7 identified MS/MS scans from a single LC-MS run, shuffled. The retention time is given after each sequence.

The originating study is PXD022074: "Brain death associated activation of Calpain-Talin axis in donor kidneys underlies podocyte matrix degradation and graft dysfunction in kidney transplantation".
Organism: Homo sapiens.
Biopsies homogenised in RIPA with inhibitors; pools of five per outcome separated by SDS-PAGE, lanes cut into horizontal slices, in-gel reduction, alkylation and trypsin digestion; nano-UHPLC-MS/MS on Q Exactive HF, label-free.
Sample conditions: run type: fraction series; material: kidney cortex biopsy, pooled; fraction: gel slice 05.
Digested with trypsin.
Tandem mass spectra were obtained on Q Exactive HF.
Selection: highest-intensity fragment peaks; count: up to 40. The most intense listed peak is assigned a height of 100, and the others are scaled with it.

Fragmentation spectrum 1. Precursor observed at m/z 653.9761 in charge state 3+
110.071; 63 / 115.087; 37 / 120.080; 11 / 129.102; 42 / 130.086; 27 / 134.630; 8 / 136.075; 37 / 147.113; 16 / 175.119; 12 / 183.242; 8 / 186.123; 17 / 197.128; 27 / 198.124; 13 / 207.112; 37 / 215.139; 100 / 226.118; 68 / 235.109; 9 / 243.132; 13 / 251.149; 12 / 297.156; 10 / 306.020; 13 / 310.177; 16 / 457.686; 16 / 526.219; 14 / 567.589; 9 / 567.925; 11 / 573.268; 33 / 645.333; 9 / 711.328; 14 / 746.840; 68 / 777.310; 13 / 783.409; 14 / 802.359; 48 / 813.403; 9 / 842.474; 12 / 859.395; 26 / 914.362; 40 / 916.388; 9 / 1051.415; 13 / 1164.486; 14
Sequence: ELPQASGLLHHC(+57.02)C(+57.02)FYK
ID confidence: confident, 99%
Fragment annotation: a2 = 215.139, int(PQ) = 226.118, y12++ = 746.840, immonium H = 110.071, y13-NH3++ = 802.359, y1-H2O = 129.102, y6 = 914.362, immonium Y = 136.075, y14+++ = 573.268, y1-NH3 = 130.086, y14++ = 859.395, y6++ = 457.686, y2 = 310.177, y1 = 147.113, y8 = 1164.486, y7++ = 526.219, y11++ = 711.328, y7 = 1051.415, b2 = 243.132, int(PQ-CO) = 198.124, y5 = 777.310, int(LH) = 251.149, immonium F = 120.080, int(PQA) = 297.156
RT (min): 44.0

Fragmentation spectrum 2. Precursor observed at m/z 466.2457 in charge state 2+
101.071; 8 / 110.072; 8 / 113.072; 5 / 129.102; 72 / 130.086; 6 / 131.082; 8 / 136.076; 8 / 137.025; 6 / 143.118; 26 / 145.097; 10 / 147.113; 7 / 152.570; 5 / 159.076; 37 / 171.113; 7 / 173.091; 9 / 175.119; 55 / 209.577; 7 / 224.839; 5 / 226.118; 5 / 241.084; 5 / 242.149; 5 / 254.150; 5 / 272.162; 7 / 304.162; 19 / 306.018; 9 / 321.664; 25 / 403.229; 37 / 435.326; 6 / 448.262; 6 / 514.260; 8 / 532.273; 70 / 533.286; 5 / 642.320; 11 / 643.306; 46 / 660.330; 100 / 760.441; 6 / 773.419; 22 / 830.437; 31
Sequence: TGLQEVER
ID confidence: confident, 99%
Fragment annotation: y5 = 660.330, y4 = 532.273, y1 = 175.119, y5-NH3 = 643.306, y3 = 403.229, b2 = 159.076, y7 = 830.437, int(GL-CO) = 143.118, y5-H2O++ = 321.664, y6 = 773.419, y2 = 304.162, y5-H2O = 642.320, a2 = 131.082, y4-H2O = 514.260, immonium Q = 101.071, int(GL) = 171.113, b3 = 272.162, b3-H2O = 254.150, int(LQ) = 242.149
RT (min): 28.9

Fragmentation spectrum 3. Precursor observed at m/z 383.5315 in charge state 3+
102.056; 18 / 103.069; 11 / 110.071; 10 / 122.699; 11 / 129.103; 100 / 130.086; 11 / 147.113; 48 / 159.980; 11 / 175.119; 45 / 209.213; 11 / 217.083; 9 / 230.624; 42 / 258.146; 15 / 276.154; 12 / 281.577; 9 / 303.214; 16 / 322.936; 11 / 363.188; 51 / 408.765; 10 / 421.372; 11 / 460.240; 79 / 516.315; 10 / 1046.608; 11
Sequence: KKSTDEPSEK
ID confidence: confident, 99%
Fragment annotation: b2++ = 129.103, y4 = 460.240, y3 = 363.188, y1 = 147.113, y4++ = 230.624, immonium E = 102.056, y2-H2O = 258.146, y2 = 276.154, y1-NH3 = 130.086, int(TD) = 217.083
RT (min): 17.4

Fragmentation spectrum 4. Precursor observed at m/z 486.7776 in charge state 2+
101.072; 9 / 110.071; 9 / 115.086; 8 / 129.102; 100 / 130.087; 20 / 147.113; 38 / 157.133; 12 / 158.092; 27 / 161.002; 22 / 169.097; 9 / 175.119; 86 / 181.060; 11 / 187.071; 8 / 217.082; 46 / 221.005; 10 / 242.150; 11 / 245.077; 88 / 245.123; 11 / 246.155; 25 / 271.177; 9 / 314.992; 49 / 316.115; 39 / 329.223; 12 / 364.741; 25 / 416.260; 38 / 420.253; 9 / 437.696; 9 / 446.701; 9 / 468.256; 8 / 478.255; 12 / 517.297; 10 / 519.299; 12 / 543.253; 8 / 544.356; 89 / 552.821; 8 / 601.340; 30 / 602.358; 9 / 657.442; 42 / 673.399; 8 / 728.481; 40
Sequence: DEAIKQLR
ID confidence: confident, 99%
Fragment annotation: y4 = 544.356, b2 = 245.077, y1 = 175.119, a2 = 217.082, y5 = 657.442, y6 = 728.481, b3 = 316.115, y3 = 416.260, y1-NH3 = 158.092, y6++ = 364.741, y5++ = 329.223, int(QL) = 242.150, y2-NH3 = 271.177, y7-H2O++ = 420.253, immonium Q = 101.072
RT (min): 26.7

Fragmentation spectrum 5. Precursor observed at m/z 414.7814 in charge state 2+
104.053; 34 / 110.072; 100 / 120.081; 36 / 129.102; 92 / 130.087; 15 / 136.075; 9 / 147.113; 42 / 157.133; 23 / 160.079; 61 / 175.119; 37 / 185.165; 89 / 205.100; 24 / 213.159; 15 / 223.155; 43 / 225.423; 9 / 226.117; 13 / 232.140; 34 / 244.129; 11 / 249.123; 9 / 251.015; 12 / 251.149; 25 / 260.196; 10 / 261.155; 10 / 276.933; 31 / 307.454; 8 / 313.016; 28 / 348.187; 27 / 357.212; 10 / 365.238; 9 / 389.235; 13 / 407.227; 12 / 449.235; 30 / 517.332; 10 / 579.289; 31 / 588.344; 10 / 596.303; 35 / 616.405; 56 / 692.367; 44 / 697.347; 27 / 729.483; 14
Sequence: VIVKELK
ID confidence: confident, 99%
Fragment annotation: y1-H2O = 129.102, a2 = 185.165, y5 = 616.405, y1 = 147.113, b2 = 213.159, y1-NH3 = 130.087, y6 = 729.483, y3 = 389.235, y2 = 260.196, int(VKE) = 357.212, y4 = 517.332
Probable co-eluting peptide: MTFTSNK (2+), giving y2 = 261.155, y3 = 348.187, y4 = 449.235, y5 = 596.303, y6 = 697.347
RT (min): 26.5

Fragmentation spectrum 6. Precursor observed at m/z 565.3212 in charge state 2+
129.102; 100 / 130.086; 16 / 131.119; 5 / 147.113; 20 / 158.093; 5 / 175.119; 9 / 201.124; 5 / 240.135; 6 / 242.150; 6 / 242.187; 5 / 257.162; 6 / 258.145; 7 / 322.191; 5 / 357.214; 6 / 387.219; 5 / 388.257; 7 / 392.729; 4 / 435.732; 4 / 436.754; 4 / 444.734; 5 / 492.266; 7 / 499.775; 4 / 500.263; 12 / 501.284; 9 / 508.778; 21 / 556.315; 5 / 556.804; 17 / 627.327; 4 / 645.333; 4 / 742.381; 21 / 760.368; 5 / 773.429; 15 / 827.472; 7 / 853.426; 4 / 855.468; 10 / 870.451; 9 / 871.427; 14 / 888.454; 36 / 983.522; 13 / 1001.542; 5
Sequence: LKDNRDLQK
ID confidence: confident, 99%
Fragment annotation: y1-H2O = 129.102, y7 = 888.454, y8++ = 508.778, b6 = 742.381, y1 = 147.113, prec-NH3++ = 556.804, y1-NH3 = 130.086, y6 = 773.429, y7-NH3 = 871.427, b8 = 983.522, y8-NH3++ = 500.263, b7 = 855.468, y7-H2O = 870.451, y2-NH3 = 258.145, b8++ = 492.266, y3 = 388.257, a7 = 827.472, b3 = 357.214, int(LQ) = 242.150, y2-H2O = 257.162, y7++ = 444.734, y6++ = 387.219, prec-H2O++ = 556.315, b2 = 242.187, y8-H2O++ = 499.775, y7-H2O++ = 435.732
RT (min): 19.1

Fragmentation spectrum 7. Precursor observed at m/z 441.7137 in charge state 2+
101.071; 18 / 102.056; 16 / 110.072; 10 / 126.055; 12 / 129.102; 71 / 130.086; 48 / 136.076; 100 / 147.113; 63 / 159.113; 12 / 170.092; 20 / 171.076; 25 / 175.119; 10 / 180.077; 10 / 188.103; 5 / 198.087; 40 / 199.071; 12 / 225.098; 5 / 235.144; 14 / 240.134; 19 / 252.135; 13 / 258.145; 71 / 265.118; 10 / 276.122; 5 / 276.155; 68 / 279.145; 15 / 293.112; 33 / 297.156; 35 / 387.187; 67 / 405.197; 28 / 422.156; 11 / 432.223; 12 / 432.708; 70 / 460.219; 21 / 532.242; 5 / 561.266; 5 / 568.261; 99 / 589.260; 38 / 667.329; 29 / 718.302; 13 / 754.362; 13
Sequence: QSVYEEK
ID confidence: confident, 99%
Fragment annotation: immonium Y = 136.076, y4 = 568.261, y2-H2O = 258.145, y1-H2O = 129.102, prec-H2O++ = 432.708, y2 = 276.155, y3-H2O = 387.187, y1 = 147.113, y1-NH3 = 130.086, b2-H2O = 198.087, b5-H2O = 589.260, b3-H2O = 297.156, int(YE) = 293.112, y5 = 667.329, y3 = 405.197, b4-H2O = 460.219, a1 = 101.071, immonium E = 102.056, y6 = 754.362, b6-H2O = 718.302, b2-NH3 = 199.071, int(YEE) = 422.156, int(YE-CO) = 265.118, a2 = 188.103, y4-NH3++ = 276.122
RT (min): 22.9